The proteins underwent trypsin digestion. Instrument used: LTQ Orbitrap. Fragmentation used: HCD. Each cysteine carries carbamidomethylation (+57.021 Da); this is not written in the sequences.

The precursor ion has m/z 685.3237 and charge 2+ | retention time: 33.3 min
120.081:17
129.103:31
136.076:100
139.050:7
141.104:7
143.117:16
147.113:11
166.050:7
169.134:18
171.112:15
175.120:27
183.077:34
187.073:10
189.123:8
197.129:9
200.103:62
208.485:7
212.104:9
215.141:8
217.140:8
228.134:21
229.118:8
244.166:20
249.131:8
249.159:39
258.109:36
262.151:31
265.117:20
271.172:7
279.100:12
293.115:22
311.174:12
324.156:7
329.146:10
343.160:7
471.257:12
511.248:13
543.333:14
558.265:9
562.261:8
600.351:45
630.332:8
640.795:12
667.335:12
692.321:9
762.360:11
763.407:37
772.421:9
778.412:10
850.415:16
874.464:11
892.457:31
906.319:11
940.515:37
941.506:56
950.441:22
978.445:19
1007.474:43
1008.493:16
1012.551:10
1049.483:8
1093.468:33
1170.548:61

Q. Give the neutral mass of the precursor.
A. Taking the proton mass 1.00728 off the m/z and then multiplying by 2 gives 1368.633 Da.

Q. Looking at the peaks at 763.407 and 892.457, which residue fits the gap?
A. The two peaks differ by 129.050; this matches glutamate (E), residue mass 129.043.

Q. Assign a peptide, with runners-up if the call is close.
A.
1) AQYDEYGPSIAR, 0.99

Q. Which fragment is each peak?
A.
* 136.076 = imm Y
* 200.103 = b2
* 1170.548 = y10
* 600.351 = y6
* 1007.474 = y9
* 763.407 = y7
* 183.077 = b2-NH3
* 892.457 = y8
* 175.120 = y1
* 543.333 = y5
* 640.795 = y11-H2O(2+)

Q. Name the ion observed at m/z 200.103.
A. The ion observed at m/z 200.103 is b2. It represents the first 2 residues (AQ), charge 1+.

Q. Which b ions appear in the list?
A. b2.

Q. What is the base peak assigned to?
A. The ion at m/z 136.076 is imm Y, corresponding to the immonium ion of tyrosine.